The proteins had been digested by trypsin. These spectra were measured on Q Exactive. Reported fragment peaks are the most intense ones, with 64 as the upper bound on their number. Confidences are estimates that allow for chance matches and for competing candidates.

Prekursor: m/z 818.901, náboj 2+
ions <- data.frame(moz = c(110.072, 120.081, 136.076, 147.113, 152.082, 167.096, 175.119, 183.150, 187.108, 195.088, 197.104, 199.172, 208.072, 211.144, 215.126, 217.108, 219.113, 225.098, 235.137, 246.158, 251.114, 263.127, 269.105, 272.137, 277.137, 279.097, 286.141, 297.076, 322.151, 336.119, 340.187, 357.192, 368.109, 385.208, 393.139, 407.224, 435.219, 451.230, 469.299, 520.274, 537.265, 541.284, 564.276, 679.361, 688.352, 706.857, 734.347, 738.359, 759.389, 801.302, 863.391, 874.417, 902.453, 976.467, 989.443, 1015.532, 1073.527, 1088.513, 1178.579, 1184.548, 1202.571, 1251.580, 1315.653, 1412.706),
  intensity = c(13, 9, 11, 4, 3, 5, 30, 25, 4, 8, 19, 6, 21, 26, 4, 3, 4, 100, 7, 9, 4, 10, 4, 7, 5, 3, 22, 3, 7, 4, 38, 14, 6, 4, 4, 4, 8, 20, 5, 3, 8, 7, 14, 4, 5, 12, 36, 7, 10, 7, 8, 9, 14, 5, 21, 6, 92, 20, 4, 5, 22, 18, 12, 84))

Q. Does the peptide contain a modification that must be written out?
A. No modification to report.

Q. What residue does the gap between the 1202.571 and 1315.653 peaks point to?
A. Gap 113.082: leucine or isoleucine (L/I), residue mass 113.084.

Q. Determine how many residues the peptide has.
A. Residues: 14.

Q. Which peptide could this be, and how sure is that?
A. {"SHPLEPLEPADFER": 0.99}

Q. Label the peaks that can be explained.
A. {"imm. H": 110.072, "imm. F": 120.081, "y1": 175.119, "internal-PL-CO": 183.150, "a2": 197.104, "internal-PL": 211.144, "b2": 225.098, "b3": 322.151, "internal-PLE": 340.187, "y3": 451.230, "y9++": 537.265, "b5": 564.276, "internal-PLEPLE": 679.361, "y12++": 706.857, "y6": 734.347, "y7": 863.391, "y8": 976.467, "y9": 1073.527, "y10-H2O": 1184.548, "y10": 1202.571, "y11": 1315.653, "y12": 1412.706}

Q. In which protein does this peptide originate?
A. Glutamine--tRNA ligase (RCJMB04_22h1, Q5F3C0), residues 102 to 115; number of other genes with the same peptide: 1.